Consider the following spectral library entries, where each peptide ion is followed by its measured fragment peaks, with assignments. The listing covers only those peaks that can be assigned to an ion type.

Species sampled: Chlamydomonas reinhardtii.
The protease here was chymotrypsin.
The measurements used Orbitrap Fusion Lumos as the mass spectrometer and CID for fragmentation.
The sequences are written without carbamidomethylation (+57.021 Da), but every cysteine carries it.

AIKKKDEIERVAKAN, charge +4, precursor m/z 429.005
157.13 111 a2
285.21 134 b5 2+
342.72 126 b6 2+
407.25 40 b7 2+
411.25 40 y14 4+
424.75 93 precursor-NH3 4+
450.77 69 y8 2+
461.28 56 b12 3+
467.60 115 y12 3+
503.98 52 b13 3+
506.77 63 y9-NH3 2+
510.30 999 y13 3+
515.29 202 y9 2+
527.65 125 b14 3+
547.99 108 y14 3+
564.29 48 y10-NH3 2+
572.80 174 y10 2+
636.85 72 y11 2+
700.90 57 y12 2+
Chance of being right: 0.99